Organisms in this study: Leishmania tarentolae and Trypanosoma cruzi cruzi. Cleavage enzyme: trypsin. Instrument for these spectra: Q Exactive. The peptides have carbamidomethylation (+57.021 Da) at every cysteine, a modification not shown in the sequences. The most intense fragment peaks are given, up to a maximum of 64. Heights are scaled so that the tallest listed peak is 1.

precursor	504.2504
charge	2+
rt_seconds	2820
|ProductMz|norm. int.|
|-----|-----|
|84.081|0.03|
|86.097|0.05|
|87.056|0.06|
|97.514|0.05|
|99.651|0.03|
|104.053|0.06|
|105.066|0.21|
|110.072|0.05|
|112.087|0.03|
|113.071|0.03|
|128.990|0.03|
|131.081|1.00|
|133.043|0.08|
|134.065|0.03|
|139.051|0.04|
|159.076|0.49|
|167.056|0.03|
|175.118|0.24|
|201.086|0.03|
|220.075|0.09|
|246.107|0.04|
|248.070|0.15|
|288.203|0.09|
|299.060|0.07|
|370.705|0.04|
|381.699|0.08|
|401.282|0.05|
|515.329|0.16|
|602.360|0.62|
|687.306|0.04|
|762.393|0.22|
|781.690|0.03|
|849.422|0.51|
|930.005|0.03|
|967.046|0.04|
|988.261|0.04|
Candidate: SASCSNLLR
Reliability: 99%
Other candidates: nothing close
PTMs: only the fixed ones | Calculated monoisotopic mass: 1006.4866 Da | Error: -0.3 ppm | Matched intensity: 82% | Cleavages seen: 7 of 8 | Observed mass: 1006.486 Da | Cleavage: one end was not made by the enzyme | Order not fixed by the main ion series: S1-A2
Fragment assignments:
- imm L/I, 86.097
- imm N, 87.056
- imm R-NH3, 112.087
- a2, 131.081
- imm C(cam), 133.043
- b2, 159.076
- y1, 175.118
- internal SC-CO, 220.075
- b3, 246.107
- internal SC, 248.070
- y2, 288.203
- y6++, 381.699
- y3, 401.282
- y4, 515.329
- y5, 602.360
- y6, 762.393
- y7, 849.422